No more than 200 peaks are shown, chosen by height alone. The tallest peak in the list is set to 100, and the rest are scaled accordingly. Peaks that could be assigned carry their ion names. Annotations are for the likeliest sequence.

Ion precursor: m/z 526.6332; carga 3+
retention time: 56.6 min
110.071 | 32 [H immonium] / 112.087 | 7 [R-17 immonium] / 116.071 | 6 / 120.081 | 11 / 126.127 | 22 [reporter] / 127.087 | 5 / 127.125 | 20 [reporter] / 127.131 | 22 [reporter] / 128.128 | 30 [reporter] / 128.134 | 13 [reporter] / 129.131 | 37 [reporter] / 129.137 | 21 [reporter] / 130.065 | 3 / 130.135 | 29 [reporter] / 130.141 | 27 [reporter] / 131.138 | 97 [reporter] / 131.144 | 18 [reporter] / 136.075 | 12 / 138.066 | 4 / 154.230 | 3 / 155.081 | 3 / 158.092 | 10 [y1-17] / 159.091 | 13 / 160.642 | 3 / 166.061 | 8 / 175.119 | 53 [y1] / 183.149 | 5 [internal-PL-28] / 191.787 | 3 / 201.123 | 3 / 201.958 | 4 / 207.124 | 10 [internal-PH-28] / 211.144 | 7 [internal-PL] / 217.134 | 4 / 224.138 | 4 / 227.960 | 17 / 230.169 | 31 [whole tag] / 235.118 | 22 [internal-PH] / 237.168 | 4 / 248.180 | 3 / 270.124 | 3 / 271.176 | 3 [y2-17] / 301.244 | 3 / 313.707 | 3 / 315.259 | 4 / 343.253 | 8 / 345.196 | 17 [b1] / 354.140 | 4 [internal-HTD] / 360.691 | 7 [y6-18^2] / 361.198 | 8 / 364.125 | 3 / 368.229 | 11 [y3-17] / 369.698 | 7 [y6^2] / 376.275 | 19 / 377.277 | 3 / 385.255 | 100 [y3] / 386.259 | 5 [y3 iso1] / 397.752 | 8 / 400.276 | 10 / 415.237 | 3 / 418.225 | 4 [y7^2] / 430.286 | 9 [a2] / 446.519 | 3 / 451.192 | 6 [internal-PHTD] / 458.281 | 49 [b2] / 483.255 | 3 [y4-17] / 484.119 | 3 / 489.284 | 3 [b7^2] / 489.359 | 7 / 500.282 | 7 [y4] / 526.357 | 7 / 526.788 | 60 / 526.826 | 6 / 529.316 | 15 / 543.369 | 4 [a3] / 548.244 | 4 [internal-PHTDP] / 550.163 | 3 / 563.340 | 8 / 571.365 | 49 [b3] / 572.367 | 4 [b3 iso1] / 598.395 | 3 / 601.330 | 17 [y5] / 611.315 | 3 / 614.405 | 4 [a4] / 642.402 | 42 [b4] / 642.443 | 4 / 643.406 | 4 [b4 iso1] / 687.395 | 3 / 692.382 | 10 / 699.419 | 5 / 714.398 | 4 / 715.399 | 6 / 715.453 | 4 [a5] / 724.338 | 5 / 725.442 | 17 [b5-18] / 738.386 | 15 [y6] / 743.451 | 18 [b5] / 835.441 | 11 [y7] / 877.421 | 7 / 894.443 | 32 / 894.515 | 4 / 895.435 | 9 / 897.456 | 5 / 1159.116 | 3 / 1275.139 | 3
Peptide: (+229.16)-DILATPHTDPLR 99%
Mods: a TMT 6/10/11-plex tag on the N-terminus | Elemental formula: C67[13C]4H117N18[15N]O21 | Monoisotopic mass: 1576.8776 Da | Mass error: +0.1 ppm | Matched intensity: 70% | From protein: Ubiquitin-protein ligase E3C (Dmel\CG3356, Q9W196)

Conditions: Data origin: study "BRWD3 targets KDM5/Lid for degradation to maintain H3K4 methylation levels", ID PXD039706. The sample was taken from Drosophila melanogaster. Sample conditions: material: embryos; time: 18-24 h after egg laying; extract: anti-HA immunoprecipitation; mixed conditions: BRWD3-HA IP and Oregon-R control IP, 3 replicates each. Proteins were subjected to digestion with trypsin. Mass spectrometer Orbitrap Fusion, fragmentation HCD.